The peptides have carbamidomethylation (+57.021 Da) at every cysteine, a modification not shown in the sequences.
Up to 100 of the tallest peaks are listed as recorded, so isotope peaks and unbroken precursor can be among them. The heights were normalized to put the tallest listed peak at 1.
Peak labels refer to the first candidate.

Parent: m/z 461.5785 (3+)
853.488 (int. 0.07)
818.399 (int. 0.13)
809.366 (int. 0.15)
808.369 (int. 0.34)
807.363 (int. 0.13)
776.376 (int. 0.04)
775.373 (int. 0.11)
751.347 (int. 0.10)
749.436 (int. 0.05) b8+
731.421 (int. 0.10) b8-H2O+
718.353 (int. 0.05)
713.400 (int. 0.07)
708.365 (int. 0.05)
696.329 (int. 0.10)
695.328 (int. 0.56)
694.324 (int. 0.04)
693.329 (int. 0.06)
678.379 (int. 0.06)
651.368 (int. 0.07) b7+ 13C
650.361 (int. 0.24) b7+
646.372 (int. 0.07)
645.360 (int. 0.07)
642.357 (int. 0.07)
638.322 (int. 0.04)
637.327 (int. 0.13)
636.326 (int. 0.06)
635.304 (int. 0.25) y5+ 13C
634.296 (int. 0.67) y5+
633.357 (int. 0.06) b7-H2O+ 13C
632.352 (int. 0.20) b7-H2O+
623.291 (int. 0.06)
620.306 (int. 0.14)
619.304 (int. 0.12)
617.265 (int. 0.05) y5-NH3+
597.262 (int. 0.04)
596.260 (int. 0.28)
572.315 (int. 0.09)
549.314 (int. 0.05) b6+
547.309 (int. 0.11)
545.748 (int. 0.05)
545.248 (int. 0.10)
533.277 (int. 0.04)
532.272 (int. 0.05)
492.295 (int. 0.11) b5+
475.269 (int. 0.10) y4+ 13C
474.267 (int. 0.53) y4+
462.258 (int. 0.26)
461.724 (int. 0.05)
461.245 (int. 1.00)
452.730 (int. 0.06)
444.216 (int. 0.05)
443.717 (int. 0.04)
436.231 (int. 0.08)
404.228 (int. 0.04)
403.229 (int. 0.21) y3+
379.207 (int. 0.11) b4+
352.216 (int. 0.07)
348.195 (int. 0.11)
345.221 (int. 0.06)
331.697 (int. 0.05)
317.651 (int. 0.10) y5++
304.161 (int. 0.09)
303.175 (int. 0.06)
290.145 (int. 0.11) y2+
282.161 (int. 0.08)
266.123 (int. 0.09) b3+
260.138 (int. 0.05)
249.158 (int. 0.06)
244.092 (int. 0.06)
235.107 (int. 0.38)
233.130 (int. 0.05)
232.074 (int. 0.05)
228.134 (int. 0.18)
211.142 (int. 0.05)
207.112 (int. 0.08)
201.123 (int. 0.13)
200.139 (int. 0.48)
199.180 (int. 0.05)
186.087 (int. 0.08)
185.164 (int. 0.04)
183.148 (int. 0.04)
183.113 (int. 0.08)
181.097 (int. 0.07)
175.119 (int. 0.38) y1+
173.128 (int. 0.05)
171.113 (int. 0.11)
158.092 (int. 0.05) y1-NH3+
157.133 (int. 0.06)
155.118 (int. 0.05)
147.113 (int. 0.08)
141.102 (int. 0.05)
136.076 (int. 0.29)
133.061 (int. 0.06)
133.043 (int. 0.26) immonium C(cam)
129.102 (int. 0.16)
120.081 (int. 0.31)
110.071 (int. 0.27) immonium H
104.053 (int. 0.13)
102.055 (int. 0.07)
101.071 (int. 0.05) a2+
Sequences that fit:
  AGHLIGTVCAIDR, secure
Precursor error: +0.0 ppm | Intensity explained: 31% | Bonds covered: 10 of 12 | Protein match: diguanylate cyclase (RL2657, Q1MFX8) | Neutral mass: 1381.714 Da

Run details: Proteins were proteolysed with trypsin. Setup: Orbitrap Exploris 480, HCD.